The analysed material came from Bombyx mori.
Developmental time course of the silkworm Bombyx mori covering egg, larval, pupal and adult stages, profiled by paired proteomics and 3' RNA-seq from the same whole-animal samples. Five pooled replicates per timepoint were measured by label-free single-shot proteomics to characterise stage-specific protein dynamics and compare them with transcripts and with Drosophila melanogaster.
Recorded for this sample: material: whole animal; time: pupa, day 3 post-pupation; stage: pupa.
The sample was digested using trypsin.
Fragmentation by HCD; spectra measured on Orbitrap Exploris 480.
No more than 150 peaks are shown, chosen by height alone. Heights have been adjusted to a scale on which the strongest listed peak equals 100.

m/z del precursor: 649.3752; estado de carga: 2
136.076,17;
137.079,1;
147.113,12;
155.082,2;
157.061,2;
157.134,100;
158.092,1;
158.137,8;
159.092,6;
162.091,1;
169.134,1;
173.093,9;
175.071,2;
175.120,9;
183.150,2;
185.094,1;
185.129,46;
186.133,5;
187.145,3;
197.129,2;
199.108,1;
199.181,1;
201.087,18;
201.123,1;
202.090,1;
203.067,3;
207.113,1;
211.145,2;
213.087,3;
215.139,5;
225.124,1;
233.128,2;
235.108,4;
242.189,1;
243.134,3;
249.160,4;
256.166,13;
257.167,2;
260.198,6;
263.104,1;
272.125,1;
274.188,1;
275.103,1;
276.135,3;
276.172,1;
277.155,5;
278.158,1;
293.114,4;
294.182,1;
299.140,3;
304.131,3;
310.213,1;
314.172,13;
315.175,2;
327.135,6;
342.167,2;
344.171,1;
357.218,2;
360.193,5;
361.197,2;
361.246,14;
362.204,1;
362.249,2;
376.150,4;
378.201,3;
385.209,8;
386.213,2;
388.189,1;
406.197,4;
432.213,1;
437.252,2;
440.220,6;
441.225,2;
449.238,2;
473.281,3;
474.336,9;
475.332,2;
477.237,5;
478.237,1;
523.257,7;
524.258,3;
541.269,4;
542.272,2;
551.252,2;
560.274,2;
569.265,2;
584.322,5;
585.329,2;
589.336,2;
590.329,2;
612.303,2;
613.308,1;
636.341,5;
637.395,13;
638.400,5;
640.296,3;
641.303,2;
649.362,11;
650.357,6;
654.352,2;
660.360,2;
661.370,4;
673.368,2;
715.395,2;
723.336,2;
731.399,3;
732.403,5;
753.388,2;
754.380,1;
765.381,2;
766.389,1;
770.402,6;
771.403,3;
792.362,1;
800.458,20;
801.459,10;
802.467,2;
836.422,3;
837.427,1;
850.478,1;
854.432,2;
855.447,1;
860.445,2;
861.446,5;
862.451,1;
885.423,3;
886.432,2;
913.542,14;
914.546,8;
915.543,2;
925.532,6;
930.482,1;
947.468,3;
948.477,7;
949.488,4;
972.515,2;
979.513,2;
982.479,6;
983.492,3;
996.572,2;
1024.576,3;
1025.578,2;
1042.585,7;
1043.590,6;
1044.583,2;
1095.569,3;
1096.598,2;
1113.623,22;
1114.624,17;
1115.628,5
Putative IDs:
- AIAELYYLTIK (prob. 99%)
Precursor mass error: +2.2 ppm
Measured neutral mass: 1296.736 Da
Ion assignments:
mz,ion
136.076,immonium Y
137.079,immonium Y iso1
147.113,y1
157.134,a2
158.137,a2 iso1
173.093,AE-CO internal
185.129,b2
186.133,b2 iso1
187.145,LT-CO internal
197.129,LT-H2O internal
201.087,AE internal
202.090,AE internal iso1
215.139,LT internal
225.124,EL-H2O internal
242.189,y2-H2O
243.134,EL internal
249.160,LY-CO internal
256.166,b3
257.167,b3 iso1
260.198,y2
277.155,LY internal
278.158,LY internal iso1
299.140,YY-CO internal
314.172,IAE internal
315.175,IAE internal iso1
327.135,YY internal
360.193,YLT-H2O internal
361.197,YLT-H2O internal iso1
361.246,y3
362.204,YLT-H2O internal iso2
362.249,y3 iso1
378.201,YLT internal
385.209,b4
386.213,b4 iso1
388.189,ELY-H2O internal
406.197,ELY internal
440.220,LYY internal
441.225,LYY internal iso1
477.237,AELY internal
478.237,AELY internal iso1
541.269,YYLT internal
542.272,YYLT internal iso1
569.265,ELYY internal
637.395,y5
638.400,y5 iso1
800.458,y6
801.459,y6 iso1
802.467,y6 iso2
913.542,y7
914.546,y7 iso1
915.543,y7 iso2
1024.576,y8-H2O
1025.578,y8-H2O iso1
1042.585,y8
1043.590,y8 iso1
1096.598,y9-NH3
1113.623,y9
1114.624,y9 iso1
1115.628,y9 iso2
Probable second peptide in the scan: FKELAPYDPDWFYVR, charge 3, m/z 649.32; its peaks: y1 175.120, y2 274.188, b2 276.172, y3 437.252, y4 584.322, b5 589.336, y5 770.402, y6 885.423, y7 982.479